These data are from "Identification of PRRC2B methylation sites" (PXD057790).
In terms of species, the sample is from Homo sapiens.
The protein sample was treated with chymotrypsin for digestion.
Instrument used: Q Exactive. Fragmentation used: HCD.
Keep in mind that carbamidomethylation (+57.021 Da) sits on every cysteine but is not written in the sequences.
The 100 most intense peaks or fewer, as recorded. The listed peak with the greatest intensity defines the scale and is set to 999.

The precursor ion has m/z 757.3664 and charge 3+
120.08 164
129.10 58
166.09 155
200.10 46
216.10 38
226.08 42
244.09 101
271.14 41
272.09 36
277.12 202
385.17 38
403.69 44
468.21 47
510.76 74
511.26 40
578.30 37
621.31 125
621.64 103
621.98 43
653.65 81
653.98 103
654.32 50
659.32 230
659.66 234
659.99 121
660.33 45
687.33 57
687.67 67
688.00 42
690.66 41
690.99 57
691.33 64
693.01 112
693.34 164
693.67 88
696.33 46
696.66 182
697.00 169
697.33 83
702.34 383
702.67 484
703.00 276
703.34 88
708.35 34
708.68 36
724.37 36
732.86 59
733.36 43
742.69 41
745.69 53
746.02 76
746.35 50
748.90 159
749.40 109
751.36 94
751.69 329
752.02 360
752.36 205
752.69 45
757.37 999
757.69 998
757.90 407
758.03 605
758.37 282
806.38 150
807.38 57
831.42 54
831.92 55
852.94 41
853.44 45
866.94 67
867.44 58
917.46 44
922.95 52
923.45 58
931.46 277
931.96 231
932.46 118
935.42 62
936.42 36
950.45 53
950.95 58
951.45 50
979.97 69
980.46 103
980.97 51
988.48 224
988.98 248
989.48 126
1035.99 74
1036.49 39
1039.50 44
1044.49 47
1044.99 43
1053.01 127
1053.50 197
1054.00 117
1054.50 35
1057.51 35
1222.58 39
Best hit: RNKYEDEINKRTNAENEF
Confidence: 99%
Formula: C95H148N30O35
Precursor error: +2.2 ppm
Explained intensity: 36%
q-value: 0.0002
Protein match: Keratin, type II cytoskeletal 1 (KRT1, P04264)
Measured neutral mass: 2269.077 Da
Order taken from the database: R1-D6, N9-N13
Assignments:
166.09	y1
1222.58	y10
732.86	y12++
806.38	b6
403.69	b6++
935.42	b7
468.21	b7++
831.42	b13++
866.94	b14++
931.46	b15++
988.48	b16++
1053.01	b17++
277.12	y2-H2O
659.32	y11-H2O++
922.95	b15-NH3++
979.97	b16-NH3++
1044.49	b17-NH3++
751.36	prec-H2O+++
751.69	prec-NH3+++
216.10	int. TN
226.08	int. EN-H2O
244.09	int. EN
120.08	imm F
733.36	y12++ iso1
752.02	prec-NH3+++ iso1
752.36	prec-NH3+++ iso2
752.69	prec-NH3+++ iso3
807.38	b6 iso1
831.92	b13++ iso1
867.44	b14++ iso1
923.45	b15-NH3++ iso1
931.96	b15++ iso1
932.46	b15++ iso2
936.42	b7 iso1
988.98	b16++ iso1
989.48	b16++ iso2
1044.99	b17-NH3++ iso1
1053.50	b17++ iso1
1054.00	b17++ iso2
1054.50	b17++ iso3